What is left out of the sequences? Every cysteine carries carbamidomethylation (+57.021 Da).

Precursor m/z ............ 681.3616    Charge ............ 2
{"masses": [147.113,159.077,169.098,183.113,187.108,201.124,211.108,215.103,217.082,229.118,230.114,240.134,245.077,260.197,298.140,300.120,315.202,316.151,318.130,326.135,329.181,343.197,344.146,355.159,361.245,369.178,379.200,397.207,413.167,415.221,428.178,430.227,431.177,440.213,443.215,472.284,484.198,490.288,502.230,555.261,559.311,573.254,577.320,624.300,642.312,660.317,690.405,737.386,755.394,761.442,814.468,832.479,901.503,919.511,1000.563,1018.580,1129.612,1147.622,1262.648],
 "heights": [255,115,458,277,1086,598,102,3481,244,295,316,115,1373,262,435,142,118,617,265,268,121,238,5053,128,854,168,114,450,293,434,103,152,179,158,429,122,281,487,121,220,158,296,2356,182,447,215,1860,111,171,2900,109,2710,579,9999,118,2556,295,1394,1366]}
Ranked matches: {"VDEVSAAISETLK": "99%"}
Cleavages seen: 12 of 12
Protein: Peroxin-19 (LOC113502380, A0A7E5WH76)
Protein positions: 123-135
Species: Trichoplusia ni
Residues whose order the peaks leave open: none
Peaks accounted for: {"147.113": "y1", "260.197": "y2", "361.245": "y3", "490.288": "y4", "577.320": "y5", "690.405": "y6", "761.442": "y7", "832.479": "y8", "919.511": "y9", "1018.580": "y10", "1147.622": "y11", "1262.648": "y12", "215.103": "b2", "344.146": "b3", "443.215": "b4", "559.311": "y5-H2O", "814.468": "y8-H2O", "901.503": "y9-H2O", "1000.563": "y10-H2O", "1129.612": "y11-H2O", "326.135": "b3-H2O", "187.108": "a2", "316.151": "a3", "415.221": "a4", "159.077": "SA internal", "183.113": "IS-H2O internal", "201.124": "IS internal", "211.108": "EV-H2O internal", "217.082": "SE internal", "229.118": "EV internal", "230.114": "SAA internal", "245.077": "DE internal", "300.120": "SET-H2O internal", "318.130": "SET internal", "329.181": "VSAA internal", "343.197": "SAAI internal", "431.177": "DEVS internal"}

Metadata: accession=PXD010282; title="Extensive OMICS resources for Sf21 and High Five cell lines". Organisms in this study: Spodoptera frugiperda and Trichoplusia ni. Sample details: strain: High Five; material: cells; extract: tryptic peptides, high pH reversed-phase prefractionated; method: MaxQuant Andromeda peak list, HCD FTMS. The digest was prepared with trypsin. Note that fragments of known charge are reported as if singly charged.